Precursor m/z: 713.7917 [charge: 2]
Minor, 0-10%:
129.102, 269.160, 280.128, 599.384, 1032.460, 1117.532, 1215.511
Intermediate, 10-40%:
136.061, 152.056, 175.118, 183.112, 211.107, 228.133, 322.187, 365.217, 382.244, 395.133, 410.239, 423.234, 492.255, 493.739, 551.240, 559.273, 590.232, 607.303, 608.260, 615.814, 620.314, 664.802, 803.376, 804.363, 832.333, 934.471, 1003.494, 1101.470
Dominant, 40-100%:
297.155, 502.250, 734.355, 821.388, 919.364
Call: LNS[Phospho]LSNQS[Phospho]TFR (fairly confident) / LNS[Phospho]LSNQST[Phospho]FR (doubtful)
The fragments leave the site open.
Elemental formula: C53H89N17O25P2 | Theoretical neutral mass: 1425.5691 Da | Stretches of unproven order: L1-N2, N6-Q7
Peaks accounted for, taking the likeliest candidate: {"175.118": "y1", "211.107": "b2-NH3", "228.133": "b2", "297.155": "b3-H3PO4", "322.187": "y2", "395.133": "b3", "410.239": "b4-H3PO4", "423.234": "y3", "492.255": "y4-H3PO4", "551.240": "y9-H3PO4 2+", "590.232": "y4", "608.260": "y10-H3PO4 2+", "620.314": "y5-H3PO4", "664.802": "precursor-H3PO4 2+", "734.355": "y6-H3PO4", "821.388": "y7-H3PO4", "832.333": "y6", "919.364": "y7", "934.471": "y8-H3PO4", "1101.470": "y9-H3PO4", "1215.511": "y10-H3PO4"}

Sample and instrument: Organisms in this study: Saccharomyces cerevisiae and Homo sapiens. Sample details: extract: phosphopeptides (Fe(III)-IMAC enrichment). The instrument used was Orbitrap Fusion Lumos.